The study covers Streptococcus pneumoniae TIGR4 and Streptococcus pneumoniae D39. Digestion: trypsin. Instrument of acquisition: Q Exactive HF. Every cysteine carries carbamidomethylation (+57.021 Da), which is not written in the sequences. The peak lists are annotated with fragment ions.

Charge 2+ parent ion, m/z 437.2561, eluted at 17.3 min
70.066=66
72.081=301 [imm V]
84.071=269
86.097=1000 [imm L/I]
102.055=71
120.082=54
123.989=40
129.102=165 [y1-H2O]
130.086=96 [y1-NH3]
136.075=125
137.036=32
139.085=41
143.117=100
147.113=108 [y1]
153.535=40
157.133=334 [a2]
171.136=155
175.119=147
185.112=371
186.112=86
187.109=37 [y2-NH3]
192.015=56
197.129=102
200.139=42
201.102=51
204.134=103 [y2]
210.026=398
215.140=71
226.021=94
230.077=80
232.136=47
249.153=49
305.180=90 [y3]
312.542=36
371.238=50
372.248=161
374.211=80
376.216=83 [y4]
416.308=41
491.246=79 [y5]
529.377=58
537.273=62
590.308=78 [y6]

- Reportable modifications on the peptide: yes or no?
  No.

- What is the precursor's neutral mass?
  872.498 Da, obtained as 2 × (m/z − 1.00728).

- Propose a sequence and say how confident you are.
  {"LAVVDATGK": "99%"}

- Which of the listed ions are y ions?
  y1, y2, y3, y4, y5 and y6.

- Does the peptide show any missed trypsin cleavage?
  No, none.

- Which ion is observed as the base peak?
  m/z 86.097 is due to imm L/I, that is, the immonium ion of leucine or isoleucine.

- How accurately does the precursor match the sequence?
  The deviation from the calculated m/z of 437.2556 is +1.0 ppm.